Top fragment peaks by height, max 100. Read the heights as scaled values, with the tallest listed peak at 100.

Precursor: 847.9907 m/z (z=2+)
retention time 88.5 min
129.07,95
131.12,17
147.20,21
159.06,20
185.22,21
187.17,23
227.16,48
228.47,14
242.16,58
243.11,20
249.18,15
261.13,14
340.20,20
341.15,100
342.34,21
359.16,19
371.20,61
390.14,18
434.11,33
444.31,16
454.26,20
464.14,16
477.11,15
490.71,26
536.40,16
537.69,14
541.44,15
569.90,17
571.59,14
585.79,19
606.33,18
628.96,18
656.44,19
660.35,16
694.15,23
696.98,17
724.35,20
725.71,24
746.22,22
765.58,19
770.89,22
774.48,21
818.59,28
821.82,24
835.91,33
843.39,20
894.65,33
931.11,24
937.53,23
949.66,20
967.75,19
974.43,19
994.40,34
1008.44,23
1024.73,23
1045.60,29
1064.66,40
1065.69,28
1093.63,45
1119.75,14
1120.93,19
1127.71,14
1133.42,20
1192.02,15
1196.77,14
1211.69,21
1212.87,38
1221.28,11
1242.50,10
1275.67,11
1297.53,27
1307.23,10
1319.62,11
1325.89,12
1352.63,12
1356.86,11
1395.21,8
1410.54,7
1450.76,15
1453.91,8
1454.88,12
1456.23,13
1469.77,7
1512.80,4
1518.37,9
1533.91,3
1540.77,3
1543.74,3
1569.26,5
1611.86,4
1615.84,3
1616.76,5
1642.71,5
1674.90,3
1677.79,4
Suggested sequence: LQELFGLEPTIIPPK (confident)
PTMs: none | Chemical formula: C81H131N17O22 | Monoisotopic mass: 1693.9655 Da | Precursor mass error: +0.8 ppm | Matched intensity: 30% | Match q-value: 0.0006 | Protein: Bridge-like lipid transfer protein family member 1 (Bltp1, A2AAE1) | Protein's organism: Mus musculus | Neutral mass: 1693.967 Da | Order taken from the database: L1-Q2, G6-L7, P9-I11
Identified fragments: 147.20 y1 | 341.15 y3 | 454.26 y4 | 765.58 y7 | 894.65 y8 | 1064.66 y10 | 1211.69 y11 | 606.33 y11++ | 1453.91 y13 | 242.16 b2 | 371.20 b3 | 129.07 y1-H2O | 227.16 y2-NH3 | 660.35 a6 | 1065.69 y10 isotope

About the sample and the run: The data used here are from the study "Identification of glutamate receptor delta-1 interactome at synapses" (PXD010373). Sample from Mus musculus. Sample conditions: strain: Swiss; material: brain synaptic membrane fraction; time: postnatal day 15; extract: immunoprecipitation, on-bead tryptic digest. The digest was prepared with trypsin. MS2 spectra: HCD, acquired on Orbitrap Fusion Lumos. Expect fragment mass errors of up to 0.5 m/z.